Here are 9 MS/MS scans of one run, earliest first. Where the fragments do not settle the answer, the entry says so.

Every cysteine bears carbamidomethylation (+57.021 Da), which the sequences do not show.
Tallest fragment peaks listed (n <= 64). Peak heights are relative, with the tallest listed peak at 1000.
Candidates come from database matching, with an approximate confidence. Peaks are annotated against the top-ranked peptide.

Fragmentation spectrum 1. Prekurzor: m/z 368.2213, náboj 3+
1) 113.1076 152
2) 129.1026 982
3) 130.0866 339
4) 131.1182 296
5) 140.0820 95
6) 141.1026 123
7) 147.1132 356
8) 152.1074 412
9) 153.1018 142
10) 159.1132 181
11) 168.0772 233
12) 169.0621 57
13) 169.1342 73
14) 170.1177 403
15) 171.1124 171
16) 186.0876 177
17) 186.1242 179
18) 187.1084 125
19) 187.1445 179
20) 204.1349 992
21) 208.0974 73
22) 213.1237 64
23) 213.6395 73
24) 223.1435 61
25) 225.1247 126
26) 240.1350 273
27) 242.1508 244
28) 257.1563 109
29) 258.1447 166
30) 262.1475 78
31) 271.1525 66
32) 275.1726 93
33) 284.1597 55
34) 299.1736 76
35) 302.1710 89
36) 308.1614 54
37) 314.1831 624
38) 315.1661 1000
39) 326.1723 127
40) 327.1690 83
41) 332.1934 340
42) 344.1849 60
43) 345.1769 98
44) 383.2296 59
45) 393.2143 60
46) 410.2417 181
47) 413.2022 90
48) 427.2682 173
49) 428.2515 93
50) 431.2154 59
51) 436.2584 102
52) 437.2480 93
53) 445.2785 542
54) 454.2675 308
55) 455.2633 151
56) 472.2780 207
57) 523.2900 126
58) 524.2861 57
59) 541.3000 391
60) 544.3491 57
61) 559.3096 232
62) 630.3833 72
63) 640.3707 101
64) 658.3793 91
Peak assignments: y3-NH3 at 315.17; y2 at 204.13; y1-H2O at 129.10; y3-H2O at 314.18; y4 at 445.28; b4-H2O at 541.30; y1 at 147.11; y3 at 332.19; y1-NH3 at 130.09; b3-H2O at 454.27; b2-H2O at 240.14; internal LQ at 242.15; b4 at 559.31; b3 at 472.28; y2-H2O at 186.12; internal QG at 186.09; y4-H2O at 427.27; b2 at 258.14; internal EK[hydroxyisobutyryl]-H2O at 326.17; y2-NH3 at 187.11; b5-H2O at 640.37; y4-NH3 at 428.25; b5 at 658.38; internal EK[hydroxyisobutyryl]S-H2O at 413.20; internal K[hydroxyisobutyryl]S at 302.17; internal LQG at 299.17; a5 at 630.38; b4-H2O++ at 271.15; y4++ at 223.14; internal EK[hydroxyisobutyryl] at 344.18; internal EK[hydroxyisobutyryl]S at 431.22; y5 at 544.35; internal K[hydroxyisobutyryl]S-H2O at 284.16
Match: KEK[hydroxyisobutyryl]SVLQGK (confidence 0.75) / K[hydroxyisobutyryl]EKSVLQGK (confidence 0.15)
Precursor neutral mass: 1101.642 Da

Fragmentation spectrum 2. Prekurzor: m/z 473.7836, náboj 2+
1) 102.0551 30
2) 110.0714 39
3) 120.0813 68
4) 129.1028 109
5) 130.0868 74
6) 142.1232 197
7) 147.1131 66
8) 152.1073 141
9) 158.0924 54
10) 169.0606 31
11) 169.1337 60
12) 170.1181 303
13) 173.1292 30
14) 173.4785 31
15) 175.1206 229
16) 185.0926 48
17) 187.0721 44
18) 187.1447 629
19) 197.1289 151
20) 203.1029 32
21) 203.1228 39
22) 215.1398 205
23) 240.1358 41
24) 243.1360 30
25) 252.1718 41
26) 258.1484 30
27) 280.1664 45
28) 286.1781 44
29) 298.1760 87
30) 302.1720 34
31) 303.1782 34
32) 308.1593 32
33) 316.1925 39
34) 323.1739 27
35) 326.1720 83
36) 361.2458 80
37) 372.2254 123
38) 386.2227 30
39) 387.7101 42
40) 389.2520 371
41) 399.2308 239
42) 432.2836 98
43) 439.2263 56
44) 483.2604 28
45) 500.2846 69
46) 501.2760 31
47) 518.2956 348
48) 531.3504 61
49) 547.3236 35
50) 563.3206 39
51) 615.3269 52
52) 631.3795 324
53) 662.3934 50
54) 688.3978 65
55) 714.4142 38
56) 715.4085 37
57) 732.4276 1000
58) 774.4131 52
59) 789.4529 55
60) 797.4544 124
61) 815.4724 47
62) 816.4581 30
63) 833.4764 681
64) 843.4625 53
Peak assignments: y5 at 732.43; y6 at 833.48; a2 at 187.14; y2 at 389.25; y3 at 518.30; y4 at 631.38; y1 at 175.12; b2 at 215.14; b2-H2O at 197.13; y2-NH3 at 372.23; b3-H2O at 298.18; y3-H2O at 500.28; y1-NH3 at 158.09; internal TT-H2O at 185.09; y6-H2O at 815.47; y5-H2O at 714.41; y5-NH3 at 715.41; internal TT at 203.10; immonium E at 102.06; internal LE at 243.14
Match: ITTLEK[hydroxyisobutyryl]R (confidence 0.90)
Modified residues: hydroxyisobutyrylation on K6; Explained intensity: 61%; Bonds covered: 6 of 6; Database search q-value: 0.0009; Precursor neutral mass: 945.553 Da; Stretches of unproven order: none

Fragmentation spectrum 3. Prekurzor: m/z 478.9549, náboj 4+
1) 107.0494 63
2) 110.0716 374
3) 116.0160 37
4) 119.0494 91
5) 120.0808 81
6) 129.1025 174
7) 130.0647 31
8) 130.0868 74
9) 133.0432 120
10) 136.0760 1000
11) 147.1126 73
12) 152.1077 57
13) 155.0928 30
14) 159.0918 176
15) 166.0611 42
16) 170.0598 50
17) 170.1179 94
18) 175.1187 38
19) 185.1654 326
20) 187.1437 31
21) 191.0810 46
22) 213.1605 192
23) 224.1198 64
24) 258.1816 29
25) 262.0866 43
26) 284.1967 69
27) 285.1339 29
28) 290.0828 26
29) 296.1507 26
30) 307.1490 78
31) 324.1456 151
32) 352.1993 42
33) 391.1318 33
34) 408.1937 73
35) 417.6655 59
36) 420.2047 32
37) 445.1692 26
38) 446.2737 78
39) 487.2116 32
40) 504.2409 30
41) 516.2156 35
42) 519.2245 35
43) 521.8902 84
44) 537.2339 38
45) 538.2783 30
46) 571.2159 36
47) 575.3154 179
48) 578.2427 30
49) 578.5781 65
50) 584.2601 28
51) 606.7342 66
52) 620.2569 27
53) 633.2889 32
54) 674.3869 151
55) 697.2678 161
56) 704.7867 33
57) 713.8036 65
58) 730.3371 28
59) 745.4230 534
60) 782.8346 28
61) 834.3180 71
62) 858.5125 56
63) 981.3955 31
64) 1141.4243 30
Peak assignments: immonium Y at 136.08; immonium H at 110.07; immonium W at 159.09; y1-H2O at 129.10; y5 at 697.27; internal WH at 324.15; immonium C(cam) at 133.04; y11+++ at 521.89; immonium F at 120.08; y2 at 307.15; y1-NH3 at 130.09; y3 at 408.19; y1 at 147.11; y6 at 834.32; y9++ at 606.73; y10++ at 713.80; y6++ at 417.67; internal TC at 262.09; internal HK[hydroxyisobutyryl] at 352.20; y4 at 537.23; y8++ at 571.22; y4-H2O at 519.22; y10-H2O++ at 704.79; internal CET at 391.13; b3 at 487.21; y7 at 981.40; internal WHK[hydroxyisobutyryl] at 538.28; y8 at 1141.42; internal FH at 285.13; internal WH-CO at 296.15; internal CFH at 445.17; internal CE at 290.08
Match: YWHK[hydroxyisobutyryl]ACFHCETCK (confidence 0.90)
Modified residues: hydroxyisobutyrylation on K4; Explained intensity: 56%; Bonds covered: 11 of 12; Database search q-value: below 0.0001; Precursor neutral mass: 1911.790 Da; Stretches of unproven order: Y1-W2

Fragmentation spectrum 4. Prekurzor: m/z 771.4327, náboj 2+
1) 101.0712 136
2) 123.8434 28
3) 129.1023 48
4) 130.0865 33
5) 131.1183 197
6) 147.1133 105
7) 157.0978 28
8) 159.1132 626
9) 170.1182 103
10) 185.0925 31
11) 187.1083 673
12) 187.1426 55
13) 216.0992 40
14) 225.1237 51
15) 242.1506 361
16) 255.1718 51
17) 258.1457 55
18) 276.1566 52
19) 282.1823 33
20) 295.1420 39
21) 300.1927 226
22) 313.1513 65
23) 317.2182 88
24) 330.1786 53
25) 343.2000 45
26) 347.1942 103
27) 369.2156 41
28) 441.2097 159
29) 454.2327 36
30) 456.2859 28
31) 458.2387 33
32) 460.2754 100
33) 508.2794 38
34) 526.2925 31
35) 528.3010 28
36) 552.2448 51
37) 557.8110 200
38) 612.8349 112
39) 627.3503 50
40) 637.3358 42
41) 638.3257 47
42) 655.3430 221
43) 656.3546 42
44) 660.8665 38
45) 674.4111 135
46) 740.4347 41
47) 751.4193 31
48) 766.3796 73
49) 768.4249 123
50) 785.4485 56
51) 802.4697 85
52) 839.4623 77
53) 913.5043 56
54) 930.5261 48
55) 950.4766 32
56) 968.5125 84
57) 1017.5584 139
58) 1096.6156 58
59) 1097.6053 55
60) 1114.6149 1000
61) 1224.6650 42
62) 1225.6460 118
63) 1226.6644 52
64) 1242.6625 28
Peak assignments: y9 at 1114.61; b2 at 187.11; a2 at 159.11; internal LQ at 242.15; b3 at 300.19; internal PSQQK[hydroxyisobutyryl] at 655.34; y9++ at 557.81; internal QPSQ at 441.21; y8 at 1017.56; immonium Q at 101.07; y5 at 674.41; internal PSQQK[hydroxyisobutyryl]L at 768.42; y10-NH3 at 1225.65; y10-H2O++ at 612.83; y1 at 147.11; y3 at 347.19; y4 at 460.28; y6 at 802.47; internal QPS at 313.15; y7-NH3 at 913.50; y6-NH3 at 785.45; y2-H2O at 258.15; y2 at 276.16; y7 at 930.53; y1-H2O at 129.10; internal QK[hydroxyisobutyryl] at 343.20; y10-H2O at 1224.67; internal SQ at 216.10; internal QPS-H2O at 295.14; b5-NH3 at 508.28; y1-NH3 at 130.09; b3-H2O at 282.18; internal PS at 185.09; internal QK[hydroxyisobutyryl]L at 456.29; internal PS-CO at 157.10; internal K[hydroxyisobutyryl]LAE at 528.30; y10 at 1242.66
Match: SVLQPSQQK[hydroxyisobutyryl]LAEK (confidence 0.90)
Modified residues: hydroxyisobutyrylation on K9; Explained intensity: 78%; Bonds covered: 11 of 12; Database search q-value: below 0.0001; Precursor neutral mass: 1540.851 Da; Stretches of unproven order: S1-V2

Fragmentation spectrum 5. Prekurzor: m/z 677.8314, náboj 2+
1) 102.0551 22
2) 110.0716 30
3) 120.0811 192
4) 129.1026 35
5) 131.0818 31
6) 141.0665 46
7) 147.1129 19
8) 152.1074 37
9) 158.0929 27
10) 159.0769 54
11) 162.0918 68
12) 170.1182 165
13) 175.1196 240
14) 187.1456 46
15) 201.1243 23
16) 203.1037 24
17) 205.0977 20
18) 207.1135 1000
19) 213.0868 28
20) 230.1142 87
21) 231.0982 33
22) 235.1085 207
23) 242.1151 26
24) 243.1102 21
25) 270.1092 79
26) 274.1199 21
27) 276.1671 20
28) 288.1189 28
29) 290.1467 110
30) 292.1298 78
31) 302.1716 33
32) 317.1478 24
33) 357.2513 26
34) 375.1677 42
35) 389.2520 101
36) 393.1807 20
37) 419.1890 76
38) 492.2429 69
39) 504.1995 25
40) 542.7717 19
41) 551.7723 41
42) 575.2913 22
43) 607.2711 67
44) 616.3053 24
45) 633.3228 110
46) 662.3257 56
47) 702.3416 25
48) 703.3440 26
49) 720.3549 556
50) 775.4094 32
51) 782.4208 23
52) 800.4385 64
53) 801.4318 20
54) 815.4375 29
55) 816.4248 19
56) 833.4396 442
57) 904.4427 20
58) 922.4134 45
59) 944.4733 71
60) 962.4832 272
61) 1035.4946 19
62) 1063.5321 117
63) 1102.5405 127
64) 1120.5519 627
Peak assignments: a2 at 207.11; y9 at 1120.55; y5 at 720.35; y6 at 833.44; y7 at 962.48; y1 at 175.12; b2 at 235.11; immonium F at 120.08; y9-H2O at 1102.54; y8 at 1063.53; y2 at 290.15; y4 at 633.32; internal GTE-H2O at 270.11; b3 at 292.13; y3 at 419.19; y7-H2O at 944.47; internal GT at 159.08; internal GT-H2O at 141.07; b4-H2O at 375.17; y9-H2O++ at 551.77; internal SK[hydroxyisobutyryl] at 302.17; internal TE at 231.10; internal GT-CO at 131.08; internal TE-H2O at 213.09; internal GTE at 288.12; y1-NH3 at 158.09; y5-H2O at 702.34; internal TE-CO at 203.10; internal LS at 201.12; immonium E at 102.06; b3-H2O at 274.12; b4 at 393.18; internal FG at 205.10
Match: SFGTELSK[hydroxyisobutyryl]EDR (confidence 0.90)
Modified residues: hydroxyisobutyrylation on K8; Explained intensity: 79%; Bonds covered: 9 of 10; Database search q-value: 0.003; Precursor neutral mass: 1353.648 Da; Stretches of unproven order: S1-F2

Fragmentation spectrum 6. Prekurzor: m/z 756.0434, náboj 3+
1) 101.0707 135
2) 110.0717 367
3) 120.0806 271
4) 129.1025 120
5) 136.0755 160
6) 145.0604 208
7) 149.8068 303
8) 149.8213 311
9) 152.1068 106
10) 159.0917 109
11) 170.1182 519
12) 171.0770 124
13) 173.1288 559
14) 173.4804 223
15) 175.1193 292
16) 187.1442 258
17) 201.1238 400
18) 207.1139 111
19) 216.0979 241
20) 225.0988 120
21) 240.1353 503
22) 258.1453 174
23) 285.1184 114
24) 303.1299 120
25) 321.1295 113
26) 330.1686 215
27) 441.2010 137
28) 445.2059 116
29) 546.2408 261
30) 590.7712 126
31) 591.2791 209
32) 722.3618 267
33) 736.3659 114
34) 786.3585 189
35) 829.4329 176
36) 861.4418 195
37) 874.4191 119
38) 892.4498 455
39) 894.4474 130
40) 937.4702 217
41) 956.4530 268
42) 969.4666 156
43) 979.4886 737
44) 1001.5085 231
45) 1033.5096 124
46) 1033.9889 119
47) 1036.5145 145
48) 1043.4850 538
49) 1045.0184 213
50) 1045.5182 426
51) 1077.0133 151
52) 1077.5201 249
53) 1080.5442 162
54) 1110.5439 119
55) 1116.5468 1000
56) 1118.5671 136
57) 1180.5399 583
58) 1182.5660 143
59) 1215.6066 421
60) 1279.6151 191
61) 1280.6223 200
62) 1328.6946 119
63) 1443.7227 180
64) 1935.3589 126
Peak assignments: y10-CH4SO at 1116.55; y9-CH4SO at 979.49; y10 at 1180.54; a2 at 173.13; y9 at 1043.49; b3-H2O at 240.14; y8-CH4SO at 892.45; y19-CH4SO++ isotope at 1045.52; y11-CH4SO at 1215.61; b2 at 201.12; immonium H at 110.07; y1 at 175.12; y8 at 956.45; internal SEK[hydroxyisobutyryl]D at 546.24; y19++ isotope at 1077.52; internal SGA at 216.10; y16-CH4SO++ at 937.47; y19-CH4SO++ at 1045.02; y11 isotope at 1280.62; y14++ at 861.44; y11 at 1279.62; y13-CH4SO at 1443.72; y14-CH4SO++ at 829.43; b3 at 258.15; immonium Y at 136.08; y16++ at 969.47; y19++ at 1077.01; y10++ at 590.77; y18++ at 1033.51; internal SGAS at 303.13; y12-CH4SO at 1328.69; b8 at 874.42
Match: ISGASEK[hydroxyisobutyryl]DIVHSGLAYTM[Oxidation]ER (confidence 0.85)
Modified residues: hydroxyisobutyrylation on K7 and oxidation on M18; Explained intensity: 63%; Bonds covered: 11 of 19; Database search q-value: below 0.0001; Precursor neutral mass: 2265.108 Da; Stretches of unproven order: S5-E6, K7-D8, G13-E19

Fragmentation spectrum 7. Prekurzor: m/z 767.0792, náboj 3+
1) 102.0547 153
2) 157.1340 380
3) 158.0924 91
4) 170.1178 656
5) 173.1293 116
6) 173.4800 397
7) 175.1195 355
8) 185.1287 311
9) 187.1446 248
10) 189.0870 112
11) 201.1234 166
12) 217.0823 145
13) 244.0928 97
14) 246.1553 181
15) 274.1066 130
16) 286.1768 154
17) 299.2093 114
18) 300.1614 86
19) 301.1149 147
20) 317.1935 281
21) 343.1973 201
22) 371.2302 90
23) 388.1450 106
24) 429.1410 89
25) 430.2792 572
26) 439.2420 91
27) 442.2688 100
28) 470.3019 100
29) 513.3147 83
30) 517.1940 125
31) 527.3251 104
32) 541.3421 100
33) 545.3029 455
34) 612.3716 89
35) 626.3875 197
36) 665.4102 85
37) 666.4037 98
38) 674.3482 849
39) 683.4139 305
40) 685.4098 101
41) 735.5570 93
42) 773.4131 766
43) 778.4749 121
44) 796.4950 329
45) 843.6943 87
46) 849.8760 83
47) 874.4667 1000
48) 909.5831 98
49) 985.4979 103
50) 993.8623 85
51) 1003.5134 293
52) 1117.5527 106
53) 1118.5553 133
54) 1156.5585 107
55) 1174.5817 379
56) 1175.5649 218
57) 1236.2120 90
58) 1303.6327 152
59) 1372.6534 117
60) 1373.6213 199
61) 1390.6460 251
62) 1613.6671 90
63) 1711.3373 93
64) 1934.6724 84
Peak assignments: y8 at 874.47; y6 at 674.35; y7 at 773.41; y4 at 430.28; y5 at 545.30; a2 at 157.13; y11 at 1174.58; y1 at 175.12; b8 at 796.50; b2 at 185.13; b7 at 683.41; y9 at 1003.51; y3 at 317.19; y13 at 1390.65; internal AK[hydroxyisobutyryl]G at 343.20; y13-NH3 at 1373.62; b6 at 626.39; y2 at 246.16; internal IS at 201.12; internal AK[hydroxyisobutyryl] at 286.18; immonium E at 102.05; y12 at 1303.63; internal EGN at 301.11; internal SE at 217.08; y10 isotope at 1118.56; internal SEG at 274.11; b8-H2O at 778.47; y13-H2O at 1372.65; internal IS-CO at 173.13; internal SE-CO at 189.09; y11-H2O at 1156.56; internal SEGN at 388.15; y10 at 1117.55; b5 at 527.33; y9-H2O at 985.50; internal AK[hydroxyisobutyryl]GV at 442.27; b4 at 470.30; b9 at 909.58; internal NE at 244.09; y1-NH3 at 158.09; internal K[hydroxyisobutyryl]GV at 371.23; y3-NH3 at 300.16; b7-H2O at 665.41
Match: AIAK[hydroxyisobutyryl]GVGIISEGNETVEDIAAR (confidence 0.90)
Modified residues: hydroxyisobutyrylation on K4; Explained intensity: 77%; Bonds covered: 19 of 21; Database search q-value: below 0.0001; Precursor neutral mass: 2298.216 Da; Stretches of unproven order: A1-I2, A3-K4

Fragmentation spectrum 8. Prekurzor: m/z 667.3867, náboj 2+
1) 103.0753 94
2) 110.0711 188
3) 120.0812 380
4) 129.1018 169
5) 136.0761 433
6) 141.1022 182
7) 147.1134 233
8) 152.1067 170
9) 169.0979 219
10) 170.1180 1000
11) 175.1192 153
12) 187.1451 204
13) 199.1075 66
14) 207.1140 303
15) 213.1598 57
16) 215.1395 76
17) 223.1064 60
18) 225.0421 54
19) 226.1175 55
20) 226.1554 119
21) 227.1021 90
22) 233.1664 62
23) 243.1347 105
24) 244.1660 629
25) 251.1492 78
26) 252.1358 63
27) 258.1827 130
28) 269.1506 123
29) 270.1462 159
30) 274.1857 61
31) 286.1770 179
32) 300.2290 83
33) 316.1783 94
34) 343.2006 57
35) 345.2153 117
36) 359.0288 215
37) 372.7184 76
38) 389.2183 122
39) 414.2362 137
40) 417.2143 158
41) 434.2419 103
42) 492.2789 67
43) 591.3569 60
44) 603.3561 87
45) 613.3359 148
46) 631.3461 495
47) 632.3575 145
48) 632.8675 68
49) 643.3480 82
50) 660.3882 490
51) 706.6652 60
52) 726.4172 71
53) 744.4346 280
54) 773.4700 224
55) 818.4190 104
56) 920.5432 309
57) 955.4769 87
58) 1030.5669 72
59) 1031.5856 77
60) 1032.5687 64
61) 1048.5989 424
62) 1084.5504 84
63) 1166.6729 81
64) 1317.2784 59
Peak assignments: y5 at 660.39; y8 at 1048.60; immonium F at 120.08; y7 at 920.54; y6 at 773.47; b2 at 286.18; y1 at 175.12; b3 at 414.24; a2 at 258.18; b2-NH3 at 269.15; internal QFL at 389.22; internal K[hydroxyisobutyryl]QFL at 603.36; b8 at 1031.59
Match: AK[hydroxyisobutyryl]QFLPFLQR (confidence 0.90)
Modified residues: hydroxyisobutyrylation on K2; Explained intensity: 27%; Bonds covered: 6 of 9; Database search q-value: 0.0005; Precursor neutral mass: 1332.759 Da; Stretches of unproven order: A1-K2, P6-L8

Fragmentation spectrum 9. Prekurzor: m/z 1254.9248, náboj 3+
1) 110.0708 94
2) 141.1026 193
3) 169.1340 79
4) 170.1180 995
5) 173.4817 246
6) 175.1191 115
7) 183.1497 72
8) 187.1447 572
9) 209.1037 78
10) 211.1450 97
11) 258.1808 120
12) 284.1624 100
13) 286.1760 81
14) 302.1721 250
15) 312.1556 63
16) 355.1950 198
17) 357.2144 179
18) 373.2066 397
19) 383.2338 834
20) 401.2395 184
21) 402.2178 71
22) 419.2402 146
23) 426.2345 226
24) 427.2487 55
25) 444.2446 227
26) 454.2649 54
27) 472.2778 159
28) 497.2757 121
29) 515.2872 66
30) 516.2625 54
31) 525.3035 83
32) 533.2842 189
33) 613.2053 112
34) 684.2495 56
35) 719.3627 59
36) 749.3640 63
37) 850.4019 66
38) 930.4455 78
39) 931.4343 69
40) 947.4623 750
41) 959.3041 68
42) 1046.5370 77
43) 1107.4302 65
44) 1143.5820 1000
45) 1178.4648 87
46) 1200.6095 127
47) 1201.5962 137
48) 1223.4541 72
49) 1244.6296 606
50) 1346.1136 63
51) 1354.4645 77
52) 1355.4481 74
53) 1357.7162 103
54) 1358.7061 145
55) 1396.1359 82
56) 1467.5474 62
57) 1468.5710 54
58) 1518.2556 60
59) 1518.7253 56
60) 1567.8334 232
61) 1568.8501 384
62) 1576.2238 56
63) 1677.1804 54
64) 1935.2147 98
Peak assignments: y10 at 1143.58; b3-H2O at 383.23; y8 at 947.46; y11 at 1244.63; internal SK[hydroxyisobutyryl]A at 373.21; y14 isotope at 1568.85; internal SK[hydroxyisobutyryl] at 302.17; y14 at 1567.83; internal SK[hydroxyisobutyryl]AA at 444.24; y4 at 533.28; b3 at 401.24; internal K[hydroxyisobutyryl]AA at 357.21; b4 at 472.28; y3 at 419.24; internal K[hydroxyisobutyryl]A-CO at 258.18; y1 at 175.12; y12 at 1357.72; internal SK[hydroxyisobutyryl]-H2O at 284.16; internal PL at 211.15; immonium H at 110.07; b5-H2O at 525.30; internal K[hydroxyisobutyryl]A at 286.18; internal AH at 209.10; y8-NH3 at 930.45; y9 at 1046.54; internal PL-CO at 183.15; y3-NH3 at 402.22; y7 at 850.40; y6 at 749.36; y4-NH3 at 516.26; b4-H2O at 454.26
Match: VSK[hydroxyisobutyryl]AAADLMTYCDAHACEDPLITPVPTSENPFR (confidence 0.40)
Precursor neutral mass: 3761.753 Da

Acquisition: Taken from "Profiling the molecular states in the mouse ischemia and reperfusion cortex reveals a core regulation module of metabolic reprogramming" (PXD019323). The sample derives from Mus musculus. Peptides were produced with trypsin as the protease. Instrument: Q Exactive Plus, HCD.